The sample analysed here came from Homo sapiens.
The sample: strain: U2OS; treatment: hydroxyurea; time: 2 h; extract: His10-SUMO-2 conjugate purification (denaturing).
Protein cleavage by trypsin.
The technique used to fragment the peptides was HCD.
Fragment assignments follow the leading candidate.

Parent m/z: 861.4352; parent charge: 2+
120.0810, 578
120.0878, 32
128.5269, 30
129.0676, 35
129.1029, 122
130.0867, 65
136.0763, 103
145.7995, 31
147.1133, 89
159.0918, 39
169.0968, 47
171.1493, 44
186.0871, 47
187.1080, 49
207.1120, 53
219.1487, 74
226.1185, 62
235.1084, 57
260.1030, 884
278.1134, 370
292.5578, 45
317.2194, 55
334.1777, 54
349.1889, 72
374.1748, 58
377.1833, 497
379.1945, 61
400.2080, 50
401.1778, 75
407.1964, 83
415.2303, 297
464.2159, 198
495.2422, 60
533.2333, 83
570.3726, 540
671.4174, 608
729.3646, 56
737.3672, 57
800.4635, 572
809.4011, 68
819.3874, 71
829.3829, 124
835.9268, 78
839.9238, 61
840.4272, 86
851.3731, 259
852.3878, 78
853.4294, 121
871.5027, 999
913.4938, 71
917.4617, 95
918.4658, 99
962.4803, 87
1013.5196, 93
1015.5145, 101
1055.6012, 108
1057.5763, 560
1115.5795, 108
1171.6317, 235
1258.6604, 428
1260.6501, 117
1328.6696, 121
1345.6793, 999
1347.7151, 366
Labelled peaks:
ion	m/z
y1 +K	147.1133
y3 +LG	317.2194
y5 +PR	570.3726
y6 +T	671.4174
y7 +E	800.4635
y8 +A	871.5027
y9 +W	1057.5763
y10 +N	1171.6317
y11 +S	1258.6604
y12 +S	1345.6793
b2 +[+43.0058]-SF	278.1134
b3 +V	377.1833
b4 +S	464.2159
b7 +SNW	851.3731
y1-H2O	129.1029
y1-NH3	130.0867
y2-NH3	187.1080
y12-NH3	1328.6696
b2-H2O	260.1030
b5-H2O	533.2333
a3	349.1889
int FVS	334.1777
F immonium	120.0810
W immonium	159.0918
Top hit: [+43.0058]-SFVSSNWAETPRLGK, firm
Calculated monoisotopic mass: 1720.8533 Da
Backbone bonds with an ion: 11 of 14
Protein: RecQ-like DNA helicase BLM (BLM, P54132)
Protein positions: 499-513
Residues whose order the peaks leave open: S1-F2, P11-R12, L13-G14